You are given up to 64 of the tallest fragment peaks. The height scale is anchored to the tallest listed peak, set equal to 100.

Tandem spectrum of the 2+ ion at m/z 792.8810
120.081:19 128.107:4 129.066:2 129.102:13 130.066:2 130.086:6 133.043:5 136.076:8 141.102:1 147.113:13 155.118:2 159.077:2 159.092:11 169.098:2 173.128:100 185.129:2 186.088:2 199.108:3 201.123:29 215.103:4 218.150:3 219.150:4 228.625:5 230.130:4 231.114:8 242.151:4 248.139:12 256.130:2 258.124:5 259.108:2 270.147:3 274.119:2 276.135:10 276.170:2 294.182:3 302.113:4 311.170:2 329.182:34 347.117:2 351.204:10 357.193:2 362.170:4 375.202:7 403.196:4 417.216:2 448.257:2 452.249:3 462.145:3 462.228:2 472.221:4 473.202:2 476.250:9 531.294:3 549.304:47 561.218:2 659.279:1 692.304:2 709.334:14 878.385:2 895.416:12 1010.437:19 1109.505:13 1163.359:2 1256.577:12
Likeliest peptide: SIQFVDWC(cam)PTGFK - likely, 70%; else SLQFVDWC(cam)PTGFK - long shot, 30%
The sequence fits with Ile and with Leu.
Assigned peaks, assuming the first: F immonium = 120.081; y1-H2O = 129.102; y1-NH3 = 130.086; C(cam) immonium = 133.043; y1 = 147.113; int TG = 159.077; W immonium = 159.092; a2 = 173.128; int PT = 199.108; b2 = 201.123; int VD = 215.103; int IQ = 242.151; int QF-CO = 248.139; int PTG = 256.130; int DW-CO = 274.119; int QF = 276.135; y2-H2O = 276.170; y2 = 294.182; int DW = 302.113; b3-H2O = 311.170; b3 = 329.182; int WC(cam) = 347.117; y3 = 351.204; int FVD = 362.170; int QFV = 375.202; int PTGF = 403.196; a4 = 448.257; y4 = 452.249; int DWC(cam) = 462.145; b4 = 476.250; y5-H2O = 531.294; y5 = 549.304; y6-NH3 = 692.304; y6 = 709.334; y7-NH3 = 878.385; y7 = 895.416; y8 = 1010.437; y9 = 1109.505; y10 = 1256.577

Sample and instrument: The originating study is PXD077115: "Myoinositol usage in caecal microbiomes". Sample source (organism): Gallus gallus. Sample conditions: material: enrichment culture cell pellet from caecal digesta; treatment: 13C-labelled myo-inositol, 1 mM; dose: 1 mM; time: 8 hour incubation; medium: anaerobic minimal medium, 39 °C. Proteolysis: trypsin. For these measurements the instrument was Q Exactive HF and fragmentation was done by HCD.